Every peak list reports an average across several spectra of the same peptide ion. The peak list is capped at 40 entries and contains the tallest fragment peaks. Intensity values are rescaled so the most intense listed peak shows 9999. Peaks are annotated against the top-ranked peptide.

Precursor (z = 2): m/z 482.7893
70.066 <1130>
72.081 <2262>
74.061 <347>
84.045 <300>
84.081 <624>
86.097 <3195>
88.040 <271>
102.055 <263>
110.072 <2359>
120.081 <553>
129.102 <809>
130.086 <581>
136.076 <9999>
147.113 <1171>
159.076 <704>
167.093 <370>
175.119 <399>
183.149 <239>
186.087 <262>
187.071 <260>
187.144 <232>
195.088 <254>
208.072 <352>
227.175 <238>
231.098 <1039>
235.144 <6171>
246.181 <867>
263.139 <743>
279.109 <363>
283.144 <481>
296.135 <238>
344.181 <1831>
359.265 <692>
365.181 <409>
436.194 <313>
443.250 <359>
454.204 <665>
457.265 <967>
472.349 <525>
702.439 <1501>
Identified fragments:
- 147.113: y1
- 246.181: y2
- 359.265: y3
- 472.349: y4
- 702.439: y6
- 263.139: b2
- 129.102: y1-18
- 130.086: y1-17
- 235.144: a2
- 227.175: internal IL
- 231.098: internal TE
- 344.181: internal TEI
- 443.250: internal VTEI
- 457.265: internal TEIL
- 72.081: V immonium
- 74.061: T immonium
- 84.045: E-18 immonium
- 84.081: K-17 immonium
- 86.097: L/I immonium
- 102.055: E immonium
- 136.076: Y immonium
Putative IDs: {"YVTEILVK": "99%"}
Mods: none; Matched intensity: 78%; Species: Escherichia coli

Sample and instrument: Sample from Escherichia coli. Fragmentation: HCD.